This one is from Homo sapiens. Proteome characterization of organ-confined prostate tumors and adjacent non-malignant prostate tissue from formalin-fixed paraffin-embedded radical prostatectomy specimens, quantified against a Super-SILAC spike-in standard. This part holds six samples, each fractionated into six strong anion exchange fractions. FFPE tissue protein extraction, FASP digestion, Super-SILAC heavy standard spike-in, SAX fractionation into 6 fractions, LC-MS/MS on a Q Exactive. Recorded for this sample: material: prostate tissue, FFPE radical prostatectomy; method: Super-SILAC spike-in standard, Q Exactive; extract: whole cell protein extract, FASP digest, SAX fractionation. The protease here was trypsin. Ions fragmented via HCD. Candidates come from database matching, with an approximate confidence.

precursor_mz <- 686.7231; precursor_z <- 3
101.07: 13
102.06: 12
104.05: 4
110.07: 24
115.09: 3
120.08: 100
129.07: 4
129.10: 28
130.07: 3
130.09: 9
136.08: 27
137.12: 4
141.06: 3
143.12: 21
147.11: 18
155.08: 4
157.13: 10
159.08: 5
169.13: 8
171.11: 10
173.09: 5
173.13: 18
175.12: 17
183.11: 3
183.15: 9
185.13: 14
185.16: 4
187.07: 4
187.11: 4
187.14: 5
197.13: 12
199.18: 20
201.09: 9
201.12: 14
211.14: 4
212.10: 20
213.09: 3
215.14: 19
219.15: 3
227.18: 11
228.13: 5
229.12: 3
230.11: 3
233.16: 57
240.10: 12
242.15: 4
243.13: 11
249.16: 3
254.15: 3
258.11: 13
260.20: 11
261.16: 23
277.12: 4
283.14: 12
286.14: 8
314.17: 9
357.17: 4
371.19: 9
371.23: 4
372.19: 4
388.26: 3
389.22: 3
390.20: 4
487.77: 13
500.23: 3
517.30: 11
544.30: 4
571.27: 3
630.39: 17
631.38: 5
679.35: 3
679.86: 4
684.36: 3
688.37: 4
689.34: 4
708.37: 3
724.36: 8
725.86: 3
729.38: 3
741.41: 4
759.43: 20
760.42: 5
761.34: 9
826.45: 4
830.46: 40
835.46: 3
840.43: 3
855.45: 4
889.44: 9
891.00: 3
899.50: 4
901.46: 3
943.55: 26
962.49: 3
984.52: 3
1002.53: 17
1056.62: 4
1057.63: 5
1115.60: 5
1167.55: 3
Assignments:
101.07  imm. Q
102.06  imm. E
120.08  imm. F
129.10  y1-H2O
130.09  y1-NH3
147.11  y1
157.13  int(LA-CO)
173.09  int(AE-CO)
185.13  int(LA)
199.18  int(IL-CO)
201.09  int(AE)
215.14  int(LE-CO)
227.18  int(IL)
230.11  int(EQ-CO)
233.16  a2
240.10  int(EQ-H2O)
242.15  int(QL)
243.13  int(LE)
258.11  int(EQ)
260.20  y2
261.16  b2
314.17  int(LAE)
371.19  int(LEQ)
371.23  y3-NH3
372.19  b3-H2O
388.26  y3
390.20  b3
500.23  int(ELEQ)
517.30  y4
630.39  y5
741.41  y6-H2O
759.43  y6
761.34  b6
830.46  y7
889.44  b7
899.50  y15^2
943.55  y8
984.52  b8-H2O
1002.53  b8
1056.62  y9
1057.63  y9+i
1115.60  b9
Ranked matches:
  FLEQQN(+0.98)KILLAELEQLK, 55%
  FLEQQ(+0.98)NKILLAELEQLK, 25%
  FLEQ(+0.98)QNKILLAELEQLK, 15%